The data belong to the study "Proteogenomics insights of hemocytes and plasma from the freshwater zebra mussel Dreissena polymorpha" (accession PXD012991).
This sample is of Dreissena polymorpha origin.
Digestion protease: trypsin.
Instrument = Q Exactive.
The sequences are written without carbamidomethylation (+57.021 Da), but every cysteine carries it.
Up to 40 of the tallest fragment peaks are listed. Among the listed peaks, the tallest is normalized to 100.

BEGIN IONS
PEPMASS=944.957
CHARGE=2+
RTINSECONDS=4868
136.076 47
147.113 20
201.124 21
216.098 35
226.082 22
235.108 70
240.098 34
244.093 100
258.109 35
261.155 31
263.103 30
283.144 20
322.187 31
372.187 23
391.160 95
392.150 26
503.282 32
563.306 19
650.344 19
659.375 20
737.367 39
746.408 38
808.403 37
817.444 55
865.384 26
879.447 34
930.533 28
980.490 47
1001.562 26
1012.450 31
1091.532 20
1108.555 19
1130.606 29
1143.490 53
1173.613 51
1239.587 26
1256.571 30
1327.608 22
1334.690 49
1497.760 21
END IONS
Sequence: NEFYGFEAIASGVIENK as its M+1 isotope
Confidence in the match: 90%
Elemental formula: C86H126N20O28
Calculated mass: 1886.9050 Da
Matched intensity: 48%
Order not fixed by the main ion series: N1-E2, G5-F6, G12-V13, I14-E15
Explained peaks: Y immonium (136.076); y1 (147.113); a2 (216.098); b2-18 (226.082); b2 (244.093); y2 (261.155); y3-18 (372.187); b3 (391.160); y4 (503.282); y6 (659.375); y7 (746.408); y8 (817.444); y9 (930.533); y10 (1001.562); y11 (1130.606); y13 (1334.690); y14 (1497.760)